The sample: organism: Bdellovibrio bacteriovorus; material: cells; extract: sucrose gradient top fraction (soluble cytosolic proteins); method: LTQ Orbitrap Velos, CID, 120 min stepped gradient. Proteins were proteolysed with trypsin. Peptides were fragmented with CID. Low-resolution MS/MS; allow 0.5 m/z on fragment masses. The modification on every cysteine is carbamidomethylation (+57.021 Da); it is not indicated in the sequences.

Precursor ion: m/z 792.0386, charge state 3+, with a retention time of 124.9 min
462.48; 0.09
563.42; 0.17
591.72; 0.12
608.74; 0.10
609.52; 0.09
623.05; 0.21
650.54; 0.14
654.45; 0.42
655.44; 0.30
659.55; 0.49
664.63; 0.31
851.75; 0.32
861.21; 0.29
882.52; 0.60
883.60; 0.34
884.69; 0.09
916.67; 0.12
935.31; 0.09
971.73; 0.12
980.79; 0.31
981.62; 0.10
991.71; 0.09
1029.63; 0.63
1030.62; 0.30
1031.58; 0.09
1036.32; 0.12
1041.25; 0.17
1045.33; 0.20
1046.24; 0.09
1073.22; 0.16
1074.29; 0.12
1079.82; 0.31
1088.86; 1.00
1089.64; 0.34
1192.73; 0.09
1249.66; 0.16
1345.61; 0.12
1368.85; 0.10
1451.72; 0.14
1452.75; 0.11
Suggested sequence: TPSEEELHSDGYFLDFNVFK (confidence 90%); TPSEEELHSDGYFIDFNVFK (confidence 10%)
Modified residues: none; Chemical formula: C109H152N24O36; Calculated monoisotopic mass: 2373.0801 Da; Matched intensity: 63%; Bond coverage: 12 of 19; Precursor neutral mass: 2373.094 Da
Ions assigned (first sequence): 462.48 [b8++], 563.42 [b10++], 591.72 [b11++], 654.45 [y5+], 851.75 [y14++], 861.21 [b15++], 882.52 [y7+], 883.60 [y7+ iso1], 971.73 [y16-H2O++], 980.79 [y16++], 991.71 [b17++], 1029.63 [y8+], 1030.62 [y8+ iso1], 1041.25 [b18++], 1045.33 [y17++], 1088.86 [y18++], 1192.73 [y9+], 1249.66 [y10+], 1345.61 [b12+], 1451.72 [y12+], 1452.75 [y12+ iso1]